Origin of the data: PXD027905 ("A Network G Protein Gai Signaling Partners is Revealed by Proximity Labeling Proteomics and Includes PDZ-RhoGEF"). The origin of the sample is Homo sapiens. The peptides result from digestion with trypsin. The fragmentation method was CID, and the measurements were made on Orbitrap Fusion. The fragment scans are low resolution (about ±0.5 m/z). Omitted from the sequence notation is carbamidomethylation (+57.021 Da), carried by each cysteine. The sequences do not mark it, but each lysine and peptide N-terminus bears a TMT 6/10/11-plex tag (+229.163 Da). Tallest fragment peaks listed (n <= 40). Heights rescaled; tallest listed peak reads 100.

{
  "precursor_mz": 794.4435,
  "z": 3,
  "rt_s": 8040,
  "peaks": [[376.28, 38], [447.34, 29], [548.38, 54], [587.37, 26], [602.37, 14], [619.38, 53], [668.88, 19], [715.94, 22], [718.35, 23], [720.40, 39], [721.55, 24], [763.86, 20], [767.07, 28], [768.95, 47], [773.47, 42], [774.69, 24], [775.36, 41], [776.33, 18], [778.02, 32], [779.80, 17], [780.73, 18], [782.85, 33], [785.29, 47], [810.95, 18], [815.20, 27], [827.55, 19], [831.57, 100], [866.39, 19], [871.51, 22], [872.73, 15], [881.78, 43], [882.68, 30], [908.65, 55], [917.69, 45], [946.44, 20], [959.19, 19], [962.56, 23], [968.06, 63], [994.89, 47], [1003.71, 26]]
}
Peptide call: RDAM[+15.9949]ELPDYVLLTATAK (confidence 0.99)
PTMs: oxidation on M4
Chemical formula: C100[13C]8H179N23[15N]2O32S
Bonds covered: 9 of 16
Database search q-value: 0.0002
Source protein: Liprin-beta-1 (PPFIBP1, Q86W92)
Protein's organism: Homo sapiens
Measured neutral mass: 2380.309 Da
Order not shown by the fragments: R1-D8
Interpreted peaks:
- 376.28: y(1)
- 447.34: y(2)
- 548.38: y(3)
- 587.37: b(8)^2
- 602.37: y(4)-17
- 619.38: y(4)
- 668.88: b(9)^2
- 718.35: b(10)^2
- 720.40: y(5)
- 721.55: y(5) isotope
- 775.36: b(11)^2
- 831.57: b(12)^2
- 881.78: b(13)^2
- 908.65: b(14)-18^2
- 917.69: b(14)^2
- 959.19: b(15)-18^2
- 968.06: b(15)^2
- 1003.71: b(16)^2